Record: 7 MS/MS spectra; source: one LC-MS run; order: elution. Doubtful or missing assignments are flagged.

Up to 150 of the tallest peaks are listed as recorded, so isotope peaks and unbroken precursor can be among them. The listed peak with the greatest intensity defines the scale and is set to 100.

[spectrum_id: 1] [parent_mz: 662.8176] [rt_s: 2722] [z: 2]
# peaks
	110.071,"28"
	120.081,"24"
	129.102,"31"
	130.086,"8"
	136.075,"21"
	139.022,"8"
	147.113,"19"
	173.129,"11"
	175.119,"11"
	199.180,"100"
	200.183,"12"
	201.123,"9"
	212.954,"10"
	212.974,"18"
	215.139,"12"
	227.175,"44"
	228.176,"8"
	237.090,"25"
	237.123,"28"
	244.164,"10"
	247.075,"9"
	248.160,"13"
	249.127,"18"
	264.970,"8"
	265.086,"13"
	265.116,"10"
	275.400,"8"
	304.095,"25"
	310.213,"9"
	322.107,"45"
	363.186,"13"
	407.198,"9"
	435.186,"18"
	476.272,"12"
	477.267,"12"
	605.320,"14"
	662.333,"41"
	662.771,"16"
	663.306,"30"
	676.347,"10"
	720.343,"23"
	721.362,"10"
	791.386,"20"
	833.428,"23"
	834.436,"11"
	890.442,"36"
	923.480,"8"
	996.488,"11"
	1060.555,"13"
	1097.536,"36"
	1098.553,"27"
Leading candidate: M[Dioxidation]TGLVDEAIDTK
ID confidence: 85%
Close rivals: something unlisted (15%)
Modified residues: dioxidation on M1; Bonds covered: 9 of 11
Peak assignments:
| m/z | ion |
|---|---|
| 147.11 | y1 |
| 248.16 | y2 |
| 363.19 | y3 |
| 476.27 | y4 |
| 676.35 | y6 |
| 791.39 | y7 |
| 890.44 | y8 |
| 1060.56 | y10 |
| 265.09 | b2 |
| 322.11 | b3 |
| 435.19 | b4 |
| 129.10 | y1-H2O |
| 130.09 | y1-NH3 |
| 247.08 | b2-H2O |
| 304.10 | b3-H2O |
| 237.09 | a2 |
| 407.20 | a4 |

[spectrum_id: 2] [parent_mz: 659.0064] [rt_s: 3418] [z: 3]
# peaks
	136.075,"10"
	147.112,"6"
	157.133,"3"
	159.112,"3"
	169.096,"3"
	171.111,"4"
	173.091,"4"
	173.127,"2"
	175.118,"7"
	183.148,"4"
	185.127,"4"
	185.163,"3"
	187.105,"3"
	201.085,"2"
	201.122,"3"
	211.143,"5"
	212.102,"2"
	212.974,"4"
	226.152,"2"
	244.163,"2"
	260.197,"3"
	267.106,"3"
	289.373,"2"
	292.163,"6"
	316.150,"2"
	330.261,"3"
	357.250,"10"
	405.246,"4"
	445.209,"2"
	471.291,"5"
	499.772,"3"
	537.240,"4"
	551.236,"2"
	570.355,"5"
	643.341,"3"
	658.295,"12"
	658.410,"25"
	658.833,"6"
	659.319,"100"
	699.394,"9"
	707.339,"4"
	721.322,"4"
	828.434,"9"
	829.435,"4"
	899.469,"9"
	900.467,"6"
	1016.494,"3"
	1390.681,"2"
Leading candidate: YKIPIEDSEAEEVNPLK as its M+1 isotope
ID confidence: 99%
Modified residues: none; Bonds covered: 10 of 16
Peak assignments:
| m/z | ion |
|---|---|
| 147.11 | y1 |
| 260.20 | y2 |
| 357.25 | y3 |
| 471.29 | y4 |
| 570.36 | y5 |
| 699.39 | y6 |
| 828.43 | y7 |
| 899.47 | y8 |
| 292.16 | b2 |
| 405.25 | b3 |
| 173.09 | EA-CO internal |
| 183.15 | IP-CO internal |
| 201.09 | EA internal |
| 211.14 | IP internal |
| 212.10 | NP internal |
| 136.08 | immonium Y |
| 829.44 | y7 13C |
| 900.47 | y8 13C |

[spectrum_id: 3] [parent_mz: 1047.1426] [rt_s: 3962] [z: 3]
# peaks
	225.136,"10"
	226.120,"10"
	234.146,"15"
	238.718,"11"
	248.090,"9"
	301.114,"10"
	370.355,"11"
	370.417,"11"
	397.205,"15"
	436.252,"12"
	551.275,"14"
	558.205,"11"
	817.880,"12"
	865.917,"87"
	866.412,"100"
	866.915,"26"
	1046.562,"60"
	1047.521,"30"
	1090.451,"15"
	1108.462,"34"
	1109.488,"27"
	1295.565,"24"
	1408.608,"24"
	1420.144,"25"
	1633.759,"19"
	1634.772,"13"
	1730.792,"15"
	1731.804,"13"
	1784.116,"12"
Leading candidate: DDPFTHDWPALPQLPGLHYSMNEQC[Propionamide]R as its M+1 isotope
ID confidence: 45%
Close rivals: something unlisted (55%)
Peak assignments:
| m/z | ion |
|---|---|
| 1408.61 | y11 |
| 1295.57 | b11 |
| 1633.76 | b14 |
| 865.92 | b15 2+ |
| 436.25 | PQLP internal |
| 866.41 | b15 2+ 13C |
| 866.92 | b15 2+ 13C2 |
| 1634.77 | b14 13C |

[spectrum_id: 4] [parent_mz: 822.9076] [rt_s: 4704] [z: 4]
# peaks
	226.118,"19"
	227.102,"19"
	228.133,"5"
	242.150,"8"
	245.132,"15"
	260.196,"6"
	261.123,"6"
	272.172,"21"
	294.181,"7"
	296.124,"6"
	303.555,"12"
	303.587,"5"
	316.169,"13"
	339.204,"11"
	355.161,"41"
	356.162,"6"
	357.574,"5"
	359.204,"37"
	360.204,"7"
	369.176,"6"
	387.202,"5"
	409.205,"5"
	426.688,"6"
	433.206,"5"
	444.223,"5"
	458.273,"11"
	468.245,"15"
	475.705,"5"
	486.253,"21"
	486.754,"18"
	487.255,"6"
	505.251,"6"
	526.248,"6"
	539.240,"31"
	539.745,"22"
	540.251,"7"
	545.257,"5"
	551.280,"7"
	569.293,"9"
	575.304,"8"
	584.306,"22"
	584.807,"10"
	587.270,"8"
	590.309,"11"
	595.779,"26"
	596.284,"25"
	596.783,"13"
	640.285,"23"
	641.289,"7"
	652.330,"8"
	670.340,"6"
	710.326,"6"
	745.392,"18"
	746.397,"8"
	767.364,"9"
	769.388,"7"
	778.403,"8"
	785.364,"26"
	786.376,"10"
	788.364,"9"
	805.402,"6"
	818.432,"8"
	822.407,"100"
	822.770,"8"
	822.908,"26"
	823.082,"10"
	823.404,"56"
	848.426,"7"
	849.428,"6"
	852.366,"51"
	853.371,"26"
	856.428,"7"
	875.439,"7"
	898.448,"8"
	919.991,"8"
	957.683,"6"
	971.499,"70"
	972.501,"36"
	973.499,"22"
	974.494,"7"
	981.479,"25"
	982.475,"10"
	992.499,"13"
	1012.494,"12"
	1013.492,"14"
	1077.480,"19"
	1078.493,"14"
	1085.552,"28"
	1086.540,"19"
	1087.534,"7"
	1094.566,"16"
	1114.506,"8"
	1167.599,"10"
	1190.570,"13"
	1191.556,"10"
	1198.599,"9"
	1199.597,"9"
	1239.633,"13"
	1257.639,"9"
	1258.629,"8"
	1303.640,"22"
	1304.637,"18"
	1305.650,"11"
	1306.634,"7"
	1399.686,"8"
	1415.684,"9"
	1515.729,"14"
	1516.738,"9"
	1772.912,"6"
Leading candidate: M[Oxidation]QHLNPDPQLIPEQITTDIN[Deamidated]PEC[Propionamide]LVSPR as its M+2 isotope
ID confidence: 85%
Close rivals: something unlisted (15%)
Modified residues: oxidation on M1, deamidation on N20 and propionamide on C23; Bonds covered: 15 of 27
Peak assignments:
| m/z | ion |
|---|---|
| 272.17 | y2 |
| 359.20 | y3 |
| 458.27 | y4 |
| 745.39 | y6 |
| 971.50 | y8 |
| 486.25 | y8 2+ |
| 1086.54 | y9 |
| 1199.60 | y10 |
| 1415.68 | y12 |
| 992.50 | y17 2+ |
| 526.25 | b4 |
| 640.29 | b5 |
| 369.18 | b6 2+ |
| 852.37 | b7 |
| 426.69 | b7 2+ |
| 1077.48 | b9 |
| 539.24 | b9 2+ |
| 1190.57 | b10 |
| 595.78 | b10 2+ |
| 1303.64 | b11 |
| 652.33 | b11 2+ |
| 856.43 | y7-H2O |
| 788.36 | b7-CH4SO |
| 587.27 | b10-NH3 2+ |
| 1198.60 | b21-NH3 2+ |
| 822.41 | prec 4+ |
| 226.12 | PQ internal |
| 227.10 | PE internal |
| 228.13 | LN internal |
| 242.15 | QL internal |
| 339.20 | PQL internal |
| 355.16 | PEQ internal |
| 468.25 | IPEQ internal |
| 551.28 | PDPQL internal |
| 569.29 | PEQIT internal |
| 670.34 | PEQITT internal |
| 356.16 | PEQ internal 13C |
| 360.20 | y3 13C |
| 486.75 | y8 2+ 13C |
| 487.26 | y8 2+ 13C2 |
| 539.75 | b9 2+ 13C |
| 540.25 | b9 2+ 13C2 |
| 596.28 | b10 2+ 13C |
| 596.78 | b10 2+ 13C2 |
| 641.29 | b5 13C |
| 746.40 | y6 13C |
| 853.37 | b7 13C |
| 972.50 | y8 13C |
| 973.50 | y8 13C2 |
| 974.49 | y8 13C3 |
| 1304.64 | b11 13C |
| 1305.65 | b11 13C2 |

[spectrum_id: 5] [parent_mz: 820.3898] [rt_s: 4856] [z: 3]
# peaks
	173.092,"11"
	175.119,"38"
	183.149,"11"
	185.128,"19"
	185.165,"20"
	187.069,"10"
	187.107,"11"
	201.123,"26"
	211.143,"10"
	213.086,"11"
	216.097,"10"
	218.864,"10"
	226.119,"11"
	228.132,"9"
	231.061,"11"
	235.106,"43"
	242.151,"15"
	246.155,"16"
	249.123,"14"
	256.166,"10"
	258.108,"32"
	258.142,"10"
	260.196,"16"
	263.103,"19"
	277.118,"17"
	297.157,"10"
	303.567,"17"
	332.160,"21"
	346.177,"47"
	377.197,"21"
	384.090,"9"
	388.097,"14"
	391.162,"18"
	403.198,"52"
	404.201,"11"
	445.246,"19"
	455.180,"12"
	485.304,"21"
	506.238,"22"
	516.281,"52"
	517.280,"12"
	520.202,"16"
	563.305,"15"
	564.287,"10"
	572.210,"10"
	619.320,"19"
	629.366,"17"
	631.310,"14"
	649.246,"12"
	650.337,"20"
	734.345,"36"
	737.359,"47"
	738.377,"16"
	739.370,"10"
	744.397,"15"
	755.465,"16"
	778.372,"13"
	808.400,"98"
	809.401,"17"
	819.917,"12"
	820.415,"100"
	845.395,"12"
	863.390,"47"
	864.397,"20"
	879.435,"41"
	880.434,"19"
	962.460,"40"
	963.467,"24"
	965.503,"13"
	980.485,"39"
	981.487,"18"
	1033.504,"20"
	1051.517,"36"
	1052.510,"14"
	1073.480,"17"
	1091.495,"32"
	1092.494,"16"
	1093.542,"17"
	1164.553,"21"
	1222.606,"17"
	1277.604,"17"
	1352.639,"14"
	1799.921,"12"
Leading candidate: DFQEAGGSVLTNFEVEDIEMAR as its M+2 isotope
ID confidence: 85%
Close rivals: something unlisted (15%)
Modified residues: none; Bonds covered: 12 of 21
Peak assignments:
| m/z | ion |
|---|---|
| 175.12 | y1 |
| 246.16 | y2 |
| 377.20 | y3 |
| 506.24 | y4 |
| 619.32 | y5 |
| 734.35 | y6 |
| 863.39 | y7 |
| 962.46 | y8 |
| 1091.50 | y9 |
| 263.10 | b2 |
| 391.16 | b3 |
| 520.20 | b4 |
| 1073.48 | y9-H2O |
| 235.11 | a2 |
| 258.11 | EAG internal |
| 864.40 | y7 13C |
| 963.47 | y8 13C |
| 1092.49 | y9 13C |

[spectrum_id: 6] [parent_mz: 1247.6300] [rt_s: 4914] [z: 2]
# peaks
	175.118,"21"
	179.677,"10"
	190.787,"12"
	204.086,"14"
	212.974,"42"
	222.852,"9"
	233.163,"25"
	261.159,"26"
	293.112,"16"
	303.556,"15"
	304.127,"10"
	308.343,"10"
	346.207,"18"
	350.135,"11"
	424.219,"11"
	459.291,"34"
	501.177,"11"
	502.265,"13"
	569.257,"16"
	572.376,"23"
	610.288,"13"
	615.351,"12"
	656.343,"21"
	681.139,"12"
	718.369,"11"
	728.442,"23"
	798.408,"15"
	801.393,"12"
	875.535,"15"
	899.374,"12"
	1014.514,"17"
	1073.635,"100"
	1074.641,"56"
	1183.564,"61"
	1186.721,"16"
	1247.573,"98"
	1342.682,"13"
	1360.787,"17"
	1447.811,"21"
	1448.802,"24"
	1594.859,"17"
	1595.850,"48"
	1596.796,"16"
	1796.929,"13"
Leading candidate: FIYEGSSDFSC[Propionamide]LPTFGVILAQK as its M+1 isotope
ID confidence: 99%
Modified residues: propionamide on C11; Bonds covered: 13 of 21
Peak assignments:
| m/z | ion |
|---|---|
| 346.21 | y3 |
| 459.29 | y4 |
| 572.38 | y5 |
| 875.54 | y8 |
| 1073.64 | y10 |
| 1186.72 | y11 |
| 1360.79 | y12 |
| 1447.81 | y13 |
| 1594.86 | y14 |
| 1796.93 | y16 |
| 261.16 | b2 |
| 424.22 | b3 |
| 610.29 | b5 |
| 899.37 | b8 |
| 233.16 | a2 |
| 293.11 | YE internal |
| 350.14 | YEG internal |
| 502.27 | PTFGV internal |
| 615.35 | PTFGVI internal |
| 1074.64 | y10 13C |
| 1595.85 | y14 13C |

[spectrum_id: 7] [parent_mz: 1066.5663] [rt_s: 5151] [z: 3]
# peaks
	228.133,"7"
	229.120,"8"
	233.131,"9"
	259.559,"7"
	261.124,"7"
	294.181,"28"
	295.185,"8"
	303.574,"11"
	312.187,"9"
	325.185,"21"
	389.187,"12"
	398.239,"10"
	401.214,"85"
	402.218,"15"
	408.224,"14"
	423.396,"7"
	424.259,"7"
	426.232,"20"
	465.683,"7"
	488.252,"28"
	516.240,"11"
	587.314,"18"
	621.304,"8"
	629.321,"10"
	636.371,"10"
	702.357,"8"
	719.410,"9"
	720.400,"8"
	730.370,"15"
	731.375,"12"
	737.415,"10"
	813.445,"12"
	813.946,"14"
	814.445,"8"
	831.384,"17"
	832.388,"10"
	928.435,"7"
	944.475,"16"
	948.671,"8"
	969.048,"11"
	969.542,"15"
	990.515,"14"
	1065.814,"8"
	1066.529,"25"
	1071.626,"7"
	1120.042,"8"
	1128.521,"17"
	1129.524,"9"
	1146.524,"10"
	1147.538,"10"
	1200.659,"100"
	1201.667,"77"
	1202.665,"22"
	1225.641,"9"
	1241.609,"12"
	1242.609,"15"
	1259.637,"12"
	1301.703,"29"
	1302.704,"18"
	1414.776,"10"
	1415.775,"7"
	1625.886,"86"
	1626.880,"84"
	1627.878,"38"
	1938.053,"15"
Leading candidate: M[Oxidation]IQVVDEIDSIPTLPNLTPLFITIDPER as its M+2 isotope
ID confidence: 98%
Modified residues: oxidation on M1; Bonds covered: 18 of 27
Peak assignments:
| m/z | ion |
|---|---|
| 401.21 | y3 |
| 516.24 | y4 |
| 629.32 | y5 |
| 730.37 | y6 |
| 990.52 | y8 |
| 1200.66 | y10 |
| 1301.70 | y11 |
| 1414.78 | y12 |
| 1625.89 | y14 |
| 813.45 | y14 2+ |
| 969.05 | y17 2+ |
| 261.12 | b2 |
| 389.19 | b3 |
| 488.25 | b4 |
| 587.31 | b5 |
| 702.36 | b6 |
| 831.38 | b7 |
| 944.48 | b8 |
| 1146.52 | b10 |
| 1259.64 | b11 |
| 325.19 | b3-CH4SO |
| 1128.52 | b10-H2O |
| 1241.61 | b11-H2O |
| 1242.61 | b11-NH3 |
| 233.13 | a2 |
| 228.13 | QV internal |
| 229.12 | ID internal |
| 426.23 | TLPN internal |
| 636.37 | PTLPNL internal |
| 402.22 | y3 13C |
| 731.38 | y6 13C |
| 813.95 | y14 2+ 13C |
| 814.45 | y14 2+ 13C2 |
| 832.39 | b7 13C |
| 969.54 | y17 2+ 13C |
| 1129.52 | b10-H2O 13C |
| 1201.67 | y10 13C |
| 1202.67 | y10 13C2 |
| 1302.70 | y11 13C |
| 1415.78 | y12 13C |
| 1626.88 | y14 13C |
| 1627.88 | y14 13C2 |

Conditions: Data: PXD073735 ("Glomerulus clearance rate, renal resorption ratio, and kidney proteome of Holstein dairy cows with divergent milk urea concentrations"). The origin of the sample is Bos taurus. Sample conditions: strain: German Holstein; material: kidney cortex and medulla; medium: total mixed ration, 15% crude protein. The protease used was trypsin. MS used: Q Exactive HF.